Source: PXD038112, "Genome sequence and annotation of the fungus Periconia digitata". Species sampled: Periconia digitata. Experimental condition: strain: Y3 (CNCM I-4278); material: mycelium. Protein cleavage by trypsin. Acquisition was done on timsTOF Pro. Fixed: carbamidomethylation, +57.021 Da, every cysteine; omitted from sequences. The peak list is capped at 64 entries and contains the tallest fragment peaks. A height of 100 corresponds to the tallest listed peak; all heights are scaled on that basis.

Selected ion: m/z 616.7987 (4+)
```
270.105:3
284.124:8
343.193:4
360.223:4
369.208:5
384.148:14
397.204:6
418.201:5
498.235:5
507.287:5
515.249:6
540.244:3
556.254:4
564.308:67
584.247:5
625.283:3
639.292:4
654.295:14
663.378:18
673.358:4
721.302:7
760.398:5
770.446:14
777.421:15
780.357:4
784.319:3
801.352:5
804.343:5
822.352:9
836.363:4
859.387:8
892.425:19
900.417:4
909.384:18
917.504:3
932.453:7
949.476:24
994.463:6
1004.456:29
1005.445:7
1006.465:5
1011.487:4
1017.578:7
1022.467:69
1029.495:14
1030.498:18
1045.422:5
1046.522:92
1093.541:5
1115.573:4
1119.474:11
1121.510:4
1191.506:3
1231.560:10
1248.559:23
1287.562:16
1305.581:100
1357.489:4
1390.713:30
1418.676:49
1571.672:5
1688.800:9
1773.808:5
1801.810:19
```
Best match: SVEMHHTSLPEGLPGDNVGFNVK - 0.99
PTMs: none | Chemical formula: C107H166N30O35S | Theoretical neutral mass: 2463.1853 Da | Bond coverage: 14 of 22 | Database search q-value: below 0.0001
Fragment assignments:
| m/z | ion |
|---|---|
| 270.105 | internal PGD |
| 284.124 | internal PEG |
| 343.193 | y3-NH3 |
| 360.223 | y3 |
| 384.148 | internal PGDN |
| 397.204 | internal LPEG |
| 507.287 | y4 |
| 515.249 | y10-NH3²⁺ |
| 556.254 | a5 |
| 564.308 | y5 |
| 584.247 | b5 |
| 663.378 | y6 |
| 721.302 | b6 |
| 760.398 | y7-NH3 |
| 777.421 | y7 |
| 804.343 | b7-H2O |
| 822.352 | b7 |
| 909.384 | b8 |
| 949.476 | y9 |
| 1004.456 | b9-H2O |
| 1022.467 | b9 |
| 1029.495 | y10-NH3 |
| 1046.522 | y10 |
| 1248.559 | b11 |
| 1287.562 | b12-H2O |
| 1305.581 | b12 |
| 1418.676 | b13 |
| 1773.808 | a17 |
| 1801.810 | b17 |